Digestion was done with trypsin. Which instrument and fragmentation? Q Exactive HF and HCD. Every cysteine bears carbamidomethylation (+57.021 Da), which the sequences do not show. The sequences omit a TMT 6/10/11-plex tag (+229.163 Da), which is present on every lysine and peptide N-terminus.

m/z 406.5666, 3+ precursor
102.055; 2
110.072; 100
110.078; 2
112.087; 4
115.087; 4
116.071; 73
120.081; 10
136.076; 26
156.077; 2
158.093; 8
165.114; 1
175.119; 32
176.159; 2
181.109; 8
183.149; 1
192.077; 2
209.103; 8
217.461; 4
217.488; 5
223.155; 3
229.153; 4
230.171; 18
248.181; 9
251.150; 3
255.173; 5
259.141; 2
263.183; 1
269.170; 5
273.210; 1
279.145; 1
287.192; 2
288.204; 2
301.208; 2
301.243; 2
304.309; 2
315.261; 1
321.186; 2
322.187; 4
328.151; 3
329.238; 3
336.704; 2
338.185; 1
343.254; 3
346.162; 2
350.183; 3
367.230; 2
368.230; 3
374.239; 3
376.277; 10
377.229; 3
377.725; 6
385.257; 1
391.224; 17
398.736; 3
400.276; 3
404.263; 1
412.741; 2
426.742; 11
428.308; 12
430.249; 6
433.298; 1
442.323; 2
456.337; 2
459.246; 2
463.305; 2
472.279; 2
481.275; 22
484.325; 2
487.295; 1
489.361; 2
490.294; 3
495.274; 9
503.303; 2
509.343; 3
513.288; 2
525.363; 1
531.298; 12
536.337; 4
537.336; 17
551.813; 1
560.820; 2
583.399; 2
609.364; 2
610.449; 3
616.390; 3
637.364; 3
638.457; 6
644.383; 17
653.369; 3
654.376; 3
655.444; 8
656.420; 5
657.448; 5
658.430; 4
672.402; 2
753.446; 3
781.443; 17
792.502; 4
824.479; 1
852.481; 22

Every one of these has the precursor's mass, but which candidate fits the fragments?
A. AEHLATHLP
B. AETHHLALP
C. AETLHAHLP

Option C. How many b and y ions match? 9 for A, 8 for B and 13 for C.

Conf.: high, 99%
Identified fragments:
y(1): 116.071
y(2): 229.153
y(8)^2+: 459.246
b(1): 301.208
b(2): 430.249
b(3): 531.298
b(4): 644.383
b(5): 781.443
b(5)^2+: 391.224
b(6): 852.481
b(6)^2+: 426.742
b(7)^2+: 495.274
b(8)^2+: 551.813
b(3)-H2O: 513.288
a(1): 273.210
a(3): 503.303
a(4): 616.390
a(5): 753.446
a(6): 824.479
int. HA-CO: 181.109
int. HA: 209.103
int. LH-CO: 223.155
int. LH: 251.150
int. LHA: 322.187
int. HAH: 346.162
imm E: 102.055
imm H: 110.072
intact tag: 230.171